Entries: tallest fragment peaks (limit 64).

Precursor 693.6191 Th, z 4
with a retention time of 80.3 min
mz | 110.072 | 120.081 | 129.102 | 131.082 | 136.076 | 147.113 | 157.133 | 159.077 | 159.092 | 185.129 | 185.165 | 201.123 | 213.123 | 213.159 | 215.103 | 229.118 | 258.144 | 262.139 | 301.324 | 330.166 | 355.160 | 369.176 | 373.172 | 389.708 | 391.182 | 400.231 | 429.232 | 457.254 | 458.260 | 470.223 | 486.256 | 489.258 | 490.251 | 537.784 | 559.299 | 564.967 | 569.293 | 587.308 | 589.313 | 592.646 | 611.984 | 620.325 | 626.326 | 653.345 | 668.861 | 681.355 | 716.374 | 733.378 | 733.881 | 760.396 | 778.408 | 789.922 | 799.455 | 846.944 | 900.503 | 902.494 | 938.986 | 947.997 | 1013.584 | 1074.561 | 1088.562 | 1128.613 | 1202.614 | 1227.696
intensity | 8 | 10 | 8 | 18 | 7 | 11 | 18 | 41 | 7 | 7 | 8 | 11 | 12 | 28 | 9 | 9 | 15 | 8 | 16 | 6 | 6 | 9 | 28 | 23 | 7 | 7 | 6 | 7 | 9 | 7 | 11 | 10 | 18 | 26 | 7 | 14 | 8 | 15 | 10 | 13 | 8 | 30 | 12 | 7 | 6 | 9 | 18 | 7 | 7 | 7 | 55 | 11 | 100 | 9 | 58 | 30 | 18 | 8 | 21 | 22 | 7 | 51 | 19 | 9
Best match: VMRTIDDRIVHELNTTVPTASFAGK
Reliability: 90%
Elemental formula: C120H199N35O38S | Monoisotopic mass: 2770.4436 Da | From protein: Protein MIX23 (Mix23, Q8R3Q6) | Protein positions: 22-46 | Neutral mass: 2770.447 Da | Order not shown by the fragments: V1-D6, D7-H11, T19-G24
Peak assignments: {"imm H": 110.072, "imm F": 120.081, "y1-H2O": 129.102, "y1": 147.113, "y3-NH3": 258.144, "int TID": 330.166, "y8 2+": 389.708, "b12 3+": 489.258, "b14 3+": 564.967, "b11 2+": 668.861, "y7": 681.355, "b6": 716.374, "b12 2+": 733.378, "b12 2+ isotope": 733.881, "y8-H2O": 760.396, "y8": 778.408, "b13 2+": 789.922, "b14 2+": 846.944, "b16-H2O 2+": 938.986, "b16 2+": 947.997}

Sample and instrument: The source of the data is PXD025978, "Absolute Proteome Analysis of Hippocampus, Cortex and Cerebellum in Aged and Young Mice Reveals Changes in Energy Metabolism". The analysed material came from Mus musculus. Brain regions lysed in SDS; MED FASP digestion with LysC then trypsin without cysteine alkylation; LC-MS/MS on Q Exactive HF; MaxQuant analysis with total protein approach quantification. Recorded for this sample: strain: C57BL/10J; extract: SDS lysate, MED FASP LysC and trypsin digest. Proteins were cut into peptides with trypsin. How were the spectra acquired? On Q Exactive HF, using HCD.